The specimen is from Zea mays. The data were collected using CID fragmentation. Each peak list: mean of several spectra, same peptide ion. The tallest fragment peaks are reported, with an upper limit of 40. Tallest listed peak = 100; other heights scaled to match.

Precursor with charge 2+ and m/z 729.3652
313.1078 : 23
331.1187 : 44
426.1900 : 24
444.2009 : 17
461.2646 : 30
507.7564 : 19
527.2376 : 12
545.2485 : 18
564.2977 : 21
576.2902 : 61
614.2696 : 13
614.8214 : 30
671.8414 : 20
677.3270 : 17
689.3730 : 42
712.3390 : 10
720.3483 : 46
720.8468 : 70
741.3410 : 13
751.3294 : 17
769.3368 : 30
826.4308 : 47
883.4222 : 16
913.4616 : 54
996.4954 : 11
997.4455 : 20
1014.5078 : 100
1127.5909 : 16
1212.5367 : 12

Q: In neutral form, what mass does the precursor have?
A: By the relation M = (m/z − 1.00728) × 2, M is 1456.716 Da.

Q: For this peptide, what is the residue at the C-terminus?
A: Lysine, i.e. K.

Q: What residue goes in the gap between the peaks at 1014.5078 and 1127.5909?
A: A difference of 113.0831 is observed; it matches leucine or isoleucine (L/I), residue mass 113.0841.

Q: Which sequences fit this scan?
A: DNTITSHLN[+0.9840]GASVK
Estimated confidence: 0.99

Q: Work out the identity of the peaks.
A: b3-18 (313.1078); b3 (331.1187); b4-18 (426.1900); b4 (444.2009); y5 (461.2646); y10^2+ (507.7564); b5-18 (527.2376); b5 (545.2485); y11^2+ (564.2977); y6 (576.2902); b6-18 (614.2696); y12^2+ (614.8214); y13^2+ (671.8414); y7 (689.3730); p-18^2+ (720.3483); p-17^2+ (720.8468); a7 (741.3410); b7-18 (751.3294); b7 (769.3368); y8 (826.4308); y9 (913.4616); y10-18 (996.4954); b9 (997.4455); y10 (1014.5078); y11 (1127.5909); b12 (1212.5367)

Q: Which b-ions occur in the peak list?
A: b3, b4, b5, b7, b9 and b12.

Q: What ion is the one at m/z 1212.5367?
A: At m/z 1212.5367: b12, corresponding to the first 12 residues (DNTITSHLNGAS), charge 1+.